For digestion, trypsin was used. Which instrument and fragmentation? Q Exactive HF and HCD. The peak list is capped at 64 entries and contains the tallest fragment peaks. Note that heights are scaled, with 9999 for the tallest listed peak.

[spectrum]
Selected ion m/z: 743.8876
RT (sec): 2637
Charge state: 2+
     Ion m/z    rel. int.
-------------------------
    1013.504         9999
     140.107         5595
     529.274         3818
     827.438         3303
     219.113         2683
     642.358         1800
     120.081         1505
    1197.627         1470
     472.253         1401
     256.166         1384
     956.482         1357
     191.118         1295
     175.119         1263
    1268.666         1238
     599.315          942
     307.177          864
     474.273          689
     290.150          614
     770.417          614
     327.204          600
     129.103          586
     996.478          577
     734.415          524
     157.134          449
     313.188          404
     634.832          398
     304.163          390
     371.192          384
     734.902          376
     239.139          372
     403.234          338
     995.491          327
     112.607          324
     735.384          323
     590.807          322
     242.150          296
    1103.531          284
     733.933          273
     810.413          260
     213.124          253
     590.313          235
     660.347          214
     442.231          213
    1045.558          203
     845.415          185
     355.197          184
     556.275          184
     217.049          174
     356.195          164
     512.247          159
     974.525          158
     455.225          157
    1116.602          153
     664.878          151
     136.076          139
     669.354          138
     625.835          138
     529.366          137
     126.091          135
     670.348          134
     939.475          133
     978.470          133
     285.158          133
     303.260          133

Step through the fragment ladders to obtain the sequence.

The precursor has m/z 743.8876 and charge 2+, which gives a neutral mass of 1485.761 Da.

Reading the y ions from the C-terminus, with water plus a proton (19.018) as the start:
y1 175.119: +156.101 = R
y2 304.163: +129.044 = E
y4 472.253: +168.090 = a mass that would fit A + P
y5 529.274: +57.021 = G
y6 642.358: +113.084 = L/I
y7 770.417: +128.059 = Q
y8 827.438: +57.021 = G
y9 956.482: +129.044 = E
y10 1013.504: +57.022 = G
y ion 1197.627: +184.123 = a mass that would fit A + L/I
y ion 1268.666: +71.039 = A
From the final y ion to the whole peptide (MH+): 218.10 = a mass that would fit A + F

From a start of one proton (1.007), the b ions read from the N-terminal end:
b2 219.113: +218.106 = a mass that would fit A + F
b3 290.150: +71.037 = A
b ion 474.273: +184.123 = a mass that would fit A + L/I
b ion 845.415: +371.142 = residues not identified by this step

Putting the steps together: <218.106>A<184.123>GEGQLG<168.090>ER. This is not a full sequence. Leu and Ile weigh the same, so both are written L.

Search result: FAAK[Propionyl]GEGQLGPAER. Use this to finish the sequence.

- FA: calculated 218.106, observed 218.106
- K[Propionyl]: calculated 184.121, observed 184.123
- PA: calculated 168.090, observed 168.090
Its calculated mass is 1485.758 Da, and the precursor gives 1485.761.

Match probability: 0.90
Ions assigned:
ion	m/z
Imm-F	120.081
y1	175.119
a2	191.118
b2	219.113
int(K[Propionyl]G)	242.150
int(AK[Propionyl])	256.166
b3	290.150
y2	304.163
int(AK[Propionyl]G)	313.188
int(AAK[Propionyl])	327.204
int(GQLG)	356.195
int(K[Propionyl]GE)	371.192
int(AK[Propionyl]GE)	442.231
y4-NH3	455.225
y4	472.253
b4	474.273
y5-NH3	512.247
y5	529.274
y11-H2O++	590.313
y11-NH3++	590.807
y11++	599.315
y12-H2O++	625.835
y12++	634.832
y6	642.358
y13++	670.348
y7	770.417
y8-NH3	810.413
y8	827.438
b8	845.415
y9	956.482
y10-H2O	995.491
y10-NH3	996.478
y10	1013.504
y11	1197.627
y12	1268.666